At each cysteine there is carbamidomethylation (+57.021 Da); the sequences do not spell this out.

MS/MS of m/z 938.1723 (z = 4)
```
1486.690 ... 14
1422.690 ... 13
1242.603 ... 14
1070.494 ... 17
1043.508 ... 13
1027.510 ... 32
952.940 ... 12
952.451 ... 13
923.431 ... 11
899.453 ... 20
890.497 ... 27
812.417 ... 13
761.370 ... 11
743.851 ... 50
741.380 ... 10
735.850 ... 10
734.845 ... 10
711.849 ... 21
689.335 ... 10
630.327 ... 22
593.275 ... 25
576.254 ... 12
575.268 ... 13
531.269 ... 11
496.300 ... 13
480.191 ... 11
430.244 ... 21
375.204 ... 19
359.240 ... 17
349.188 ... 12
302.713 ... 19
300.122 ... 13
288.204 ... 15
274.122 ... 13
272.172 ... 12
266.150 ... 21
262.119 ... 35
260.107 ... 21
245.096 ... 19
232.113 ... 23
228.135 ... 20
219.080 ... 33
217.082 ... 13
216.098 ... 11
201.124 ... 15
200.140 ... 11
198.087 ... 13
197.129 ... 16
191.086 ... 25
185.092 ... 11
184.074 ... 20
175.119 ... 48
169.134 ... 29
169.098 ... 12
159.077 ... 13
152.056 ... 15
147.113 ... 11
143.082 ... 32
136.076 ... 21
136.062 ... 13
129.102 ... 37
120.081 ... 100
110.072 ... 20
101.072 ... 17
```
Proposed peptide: no confident match
Measured neutral mass: 3748.660 Da

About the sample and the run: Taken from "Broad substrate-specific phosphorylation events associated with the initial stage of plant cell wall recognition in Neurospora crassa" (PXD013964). This sample is of Neurospora crassa origin. Recorded for this sample: strain: FGSC 2489; genotype: wild type; medium: Vogel's salts, pre-grown on 2% sucrose; treatment: glucomannodextrins; dose: 2 mM; time: 2 minute; extract: IMAC phosphopeptide enrichment. Spectra were acquired on Q Exactive.